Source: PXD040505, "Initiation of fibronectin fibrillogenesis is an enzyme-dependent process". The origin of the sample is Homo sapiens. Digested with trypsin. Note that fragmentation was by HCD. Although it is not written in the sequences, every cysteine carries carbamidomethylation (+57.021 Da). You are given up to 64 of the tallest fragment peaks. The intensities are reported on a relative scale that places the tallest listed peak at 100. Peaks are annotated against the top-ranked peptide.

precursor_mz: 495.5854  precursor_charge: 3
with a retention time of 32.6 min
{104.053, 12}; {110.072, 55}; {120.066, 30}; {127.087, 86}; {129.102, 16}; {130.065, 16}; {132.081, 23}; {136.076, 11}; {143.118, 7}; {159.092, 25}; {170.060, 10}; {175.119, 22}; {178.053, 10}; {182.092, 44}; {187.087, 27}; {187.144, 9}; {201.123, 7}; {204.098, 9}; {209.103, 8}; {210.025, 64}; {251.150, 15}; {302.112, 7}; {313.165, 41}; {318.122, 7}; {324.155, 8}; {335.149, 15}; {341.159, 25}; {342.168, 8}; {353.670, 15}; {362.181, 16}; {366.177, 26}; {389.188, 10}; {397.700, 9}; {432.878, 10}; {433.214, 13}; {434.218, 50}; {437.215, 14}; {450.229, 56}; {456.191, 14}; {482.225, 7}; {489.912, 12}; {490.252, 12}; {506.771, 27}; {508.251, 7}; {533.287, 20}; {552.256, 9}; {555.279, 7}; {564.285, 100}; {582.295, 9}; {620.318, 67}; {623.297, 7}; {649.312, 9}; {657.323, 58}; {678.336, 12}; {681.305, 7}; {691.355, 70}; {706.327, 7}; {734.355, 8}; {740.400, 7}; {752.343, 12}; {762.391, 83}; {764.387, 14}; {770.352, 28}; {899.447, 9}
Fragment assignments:
175.119	y1 +R
335.149	y2 +C
434.218	y3 +V
533.287	y4 +V
620.318	y5 +S
691.355	y6 +A
762.391	y7 +A
899.447	y8 +H
450.229	y8++
506.771	y9++ +L
564.285	y10++ +D
657.323	y11++ +W
362.181	b5++
397.700	b6++ +A
433.214	b7++ +A
318.122	y2-NH3
555.279	y10-H2O++
341.159	b2-NH3
456.191	b3-NH3
706.327	b5-NH3
353.670	b5-NH3++
389.188	b6-NH3++
489.912	parent-NH3+++
209.103	internal-HA
251.150	internal-LH
302.112	internal-WD
366.177	internal-DLH
437.215	internal-DLHA
552.256	internal-WDLH
110.072	Imm-H
159.092	Imm-W
Candidate: (+43.01)-KWDLHAASVVCR - tentative / K(+43.01)WDLHAASVVCR - doubtful
Precursor neutral mass: 1483.734 Da